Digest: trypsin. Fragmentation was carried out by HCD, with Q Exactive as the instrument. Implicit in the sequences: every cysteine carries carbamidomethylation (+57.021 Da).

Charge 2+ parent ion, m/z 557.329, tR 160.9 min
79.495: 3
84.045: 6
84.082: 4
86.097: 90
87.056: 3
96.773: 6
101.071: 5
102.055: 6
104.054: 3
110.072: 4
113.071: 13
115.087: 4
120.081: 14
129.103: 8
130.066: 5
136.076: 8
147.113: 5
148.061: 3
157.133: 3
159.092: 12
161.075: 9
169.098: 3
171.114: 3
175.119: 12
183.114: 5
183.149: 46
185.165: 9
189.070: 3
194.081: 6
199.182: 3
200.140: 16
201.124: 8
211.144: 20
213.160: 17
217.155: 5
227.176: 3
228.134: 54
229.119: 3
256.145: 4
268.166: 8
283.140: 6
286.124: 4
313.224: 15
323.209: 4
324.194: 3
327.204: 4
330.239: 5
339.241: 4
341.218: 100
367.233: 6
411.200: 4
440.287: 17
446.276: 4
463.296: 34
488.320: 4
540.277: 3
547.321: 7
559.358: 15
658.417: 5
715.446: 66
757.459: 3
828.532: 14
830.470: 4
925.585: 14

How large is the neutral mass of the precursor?
That works out to 1112.643 Da: (m/z − 1.00728) × 2.

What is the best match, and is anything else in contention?
GMPIGVAVTLR
Probability: 99%

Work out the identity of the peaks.
immonium L/I = 86.097 | immonium M = 104.054 | a2 = 161.075 | y1 = 175.119 | b2 = 189.070 | internal GVA = 228.134 | internal PIG = 268.166 | b3 = 286.124 | internal GVAV = 327.204 | internal IGVA = 341.218 | internal PIGV = 367.233 | y9(2+) = 463.296 | y4 = 488.320 | y5 = 559.358 | y7 = 715.446 | y8 = 828.532 | y9 = 925.585

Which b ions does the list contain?
b2 and b3.

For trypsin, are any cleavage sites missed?
Zero missed sites.